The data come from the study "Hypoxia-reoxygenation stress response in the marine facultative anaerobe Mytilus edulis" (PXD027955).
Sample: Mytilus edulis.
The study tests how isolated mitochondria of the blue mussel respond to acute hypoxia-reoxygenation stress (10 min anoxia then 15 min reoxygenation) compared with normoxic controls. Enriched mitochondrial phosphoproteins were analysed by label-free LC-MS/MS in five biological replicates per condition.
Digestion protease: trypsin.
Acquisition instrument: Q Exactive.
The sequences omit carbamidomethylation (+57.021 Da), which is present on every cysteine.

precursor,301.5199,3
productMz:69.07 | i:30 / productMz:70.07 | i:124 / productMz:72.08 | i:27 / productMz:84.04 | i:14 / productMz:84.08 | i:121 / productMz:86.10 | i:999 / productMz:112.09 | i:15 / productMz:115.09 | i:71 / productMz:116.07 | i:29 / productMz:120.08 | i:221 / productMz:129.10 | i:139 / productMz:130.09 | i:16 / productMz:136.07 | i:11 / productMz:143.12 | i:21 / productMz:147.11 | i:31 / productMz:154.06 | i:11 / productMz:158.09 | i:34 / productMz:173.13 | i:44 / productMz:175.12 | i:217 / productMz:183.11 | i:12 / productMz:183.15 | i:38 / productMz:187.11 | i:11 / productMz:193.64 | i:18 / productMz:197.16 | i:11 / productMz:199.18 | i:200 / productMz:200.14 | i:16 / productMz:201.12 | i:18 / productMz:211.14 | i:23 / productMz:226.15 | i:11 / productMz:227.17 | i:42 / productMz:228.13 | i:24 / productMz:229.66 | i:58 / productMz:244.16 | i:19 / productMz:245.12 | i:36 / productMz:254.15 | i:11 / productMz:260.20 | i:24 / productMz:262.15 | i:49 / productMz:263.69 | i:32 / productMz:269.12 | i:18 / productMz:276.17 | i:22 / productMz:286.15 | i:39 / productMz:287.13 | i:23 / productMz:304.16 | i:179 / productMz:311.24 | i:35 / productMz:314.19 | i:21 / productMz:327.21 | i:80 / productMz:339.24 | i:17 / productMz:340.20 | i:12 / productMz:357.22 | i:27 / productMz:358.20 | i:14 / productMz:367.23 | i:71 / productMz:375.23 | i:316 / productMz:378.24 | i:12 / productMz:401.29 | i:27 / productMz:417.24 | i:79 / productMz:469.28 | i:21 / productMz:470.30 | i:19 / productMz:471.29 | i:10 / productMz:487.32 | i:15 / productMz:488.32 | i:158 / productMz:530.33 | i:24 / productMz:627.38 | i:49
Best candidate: FKPLIER (high)
Modified residues: none; Error: -0.7 ppm; Backbone bonds with an ion: 6 of 6; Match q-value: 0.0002; Measured neutral mass: 901.538 Da
Explained peaks:
86.10 immonium L/I
120.08 immonium F
175.12 y1
199.18 LI-CO internal
304.16 y2
70.07 immonium P
84.08 immonium K-NH3
417.24 y3
627.38 y5
227.17 LI internal
286.15 y2-H2O
183.15 PL-CO internal
158.09 y1-NH3
530.33 y4
211.14 PL internal
287.13 y2-NH3
276.17 b2
314.19 y5^2
469.28 b4-NH3
339.24 KPL internal
112.09 immonium R-NH3
84.04 immonium E-H2O
378.24 y6^2
226.15 KP internal